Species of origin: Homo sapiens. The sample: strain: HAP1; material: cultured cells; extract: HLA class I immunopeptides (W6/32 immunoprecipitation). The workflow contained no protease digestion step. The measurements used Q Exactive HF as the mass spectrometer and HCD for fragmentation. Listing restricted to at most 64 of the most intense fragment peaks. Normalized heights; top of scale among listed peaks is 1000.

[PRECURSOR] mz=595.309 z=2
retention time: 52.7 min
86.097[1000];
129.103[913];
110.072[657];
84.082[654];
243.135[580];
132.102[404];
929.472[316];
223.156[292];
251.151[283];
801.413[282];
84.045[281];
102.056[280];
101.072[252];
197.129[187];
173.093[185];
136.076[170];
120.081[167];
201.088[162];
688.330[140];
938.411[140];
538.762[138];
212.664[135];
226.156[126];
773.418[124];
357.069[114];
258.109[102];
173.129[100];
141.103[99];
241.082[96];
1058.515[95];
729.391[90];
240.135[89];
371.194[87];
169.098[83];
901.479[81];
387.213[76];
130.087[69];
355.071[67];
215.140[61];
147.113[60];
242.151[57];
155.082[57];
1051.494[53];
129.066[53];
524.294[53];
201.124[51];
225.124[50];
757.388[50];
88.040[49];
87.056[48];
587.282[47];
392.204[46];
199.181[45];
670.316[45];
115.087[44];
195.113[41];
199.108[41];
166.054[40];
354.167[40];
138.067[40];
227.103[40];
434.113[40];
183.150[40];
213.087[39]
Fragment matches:
84.05	E-H2O immonium
86.10	L/I immonium
101.07	Q immonium
102.06	E immonium
132.10	y1
173.09	a2
201.09	b2
243.14	y2-H2O
371.19	y3-H2O
392.20	b7-H2O^2
587.28	b5
670.32	b6-H2O
688.33	b6
773.42	a7
801.41	b7
901.48	a8
929.47	b8
1058.52	b9
First choice: AETRETLQEL
Confidence: 99%
Theoretical neutral mass: 1188.5986 Da
Explained intensity: 43%
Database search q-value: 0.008
From protein: RING-type E3 ubiquitin-protein ligase PPIL2 (PPIL2, Q13356)
Position in protein: 202-211
Species: Homo sapiens
Measured neutral mass: 1188.603 Da
Residues whose order the peaks leave open: A1-E2, T3-E5